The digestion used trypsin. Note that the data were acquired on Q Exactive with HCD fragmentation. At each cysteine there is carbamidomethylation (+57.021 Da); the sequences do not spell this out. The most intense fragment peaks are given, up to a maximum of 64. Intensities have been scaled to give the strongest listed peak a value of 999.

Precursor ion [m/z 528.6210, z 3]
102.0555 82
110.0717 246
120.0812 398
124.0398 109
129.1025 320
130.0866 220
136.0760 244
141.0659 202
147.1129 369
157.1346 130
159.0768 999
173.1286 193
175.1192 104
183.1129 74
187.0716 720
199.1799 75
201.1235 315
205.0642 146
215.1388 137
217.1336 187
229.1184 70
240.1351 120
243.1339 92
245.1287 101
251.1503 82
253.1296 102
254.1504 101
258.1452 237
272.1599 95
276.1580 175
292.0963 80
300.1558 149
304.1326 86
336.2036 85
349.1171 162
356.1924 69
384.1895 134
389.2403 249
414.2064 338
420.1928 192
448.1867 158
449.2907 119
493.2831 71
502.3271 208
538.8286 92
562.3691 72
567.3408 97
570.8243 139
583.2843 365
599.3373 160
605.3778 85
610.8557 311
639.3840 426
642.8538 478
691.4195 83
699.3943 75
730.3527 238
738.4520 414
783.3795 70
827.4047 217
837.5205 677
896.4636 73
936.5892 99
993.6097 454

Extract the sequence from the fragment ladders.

With m/z 528.6210 and charge 3+, the precursor has a neutral mass of 1582.841 Da.

y series, C-terminal residue first, counted from water plus a proton (19.018):
y1 147.1129: +128.0951 = K
y2 276.1580: +129.0451 = E
y3 389.2403: +113.0823 = L/I
y4 502.3271: +113.0868 = L/I
y5 639.3840: +137.0569 = H
y6 738.4520: +99.0680 = V
y7 837.5205: +99.0685 = V
y8 936.5892: +99.0687 = V
y9 993.6097: +57.0205 = G
From the end of the y ladder to the whole peptide (MH+): 590.24 = a stretch of undetermined residues

With a proton (1.007) as the starting point, the b ladder from the N-terminus reads:
b? 187.0716: +186.0643 = perhaps W, or A + D, or E + G (order unknown)
b? 300.1558: +113.0842 = L/I

Given the precursor mass, the b ion at 300.1558 and the y ion at 993.6097 break bonds that are 291.09 apart: perhaps C(+57.02) + M (order unknown)

From these steps alone: [186.0643]L[291.09]GVVVHLLEK. I and L are not distinguished.

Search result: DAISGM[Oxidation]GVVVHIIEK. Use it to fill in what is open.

DA weighs 186.064, for the gap of 186.0643.
SGM[Oxidation] weighs 291.089, for the gap of 291.09.
Whole peptide: calculated 1582.839 Da, measured 1582.841.

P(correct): 0.99
Fragment matches: immonium E 102.0555, immonium H 110.0717, y1-H2O 129.1025, y1-NH3 130.0866, y1 147.1129, a2 159.0768, int(IS-CO) 173.1286, int(IS-H2O) 183.1129, b2 187.0716, int(IS) 201.1235, int(GM[Oxidation]) 205.0642, int(IE-CO) 215.1388, int(IE) 243.1339, int(HI) 251.1503, y2-H2O 258.1452, a3 272.1599, y2 276.1580, int(SGM[Oxidation]) 292.0963, b3 300.1558, int(M[Oxidation]GV) 304.1326, int(VVH) 336.2036, int(SGM[Oxidation]G) 349.1171, y3 389.2403, int(VVHI) 449.2907, y4 502.3271, y10-CH4SO 2+ 538.8286, y11-CH4SO 2+ 567.3408, y10 2+ 570.8243, y11 2+ 599.3373, y12-CH4SO 2+ 610.8557, y5 639.3840, y12 2+ 642.8538, y13 2+ 699.3943, y6 738.4520, y7 837.5205, y8 936.5892, y9 993.6097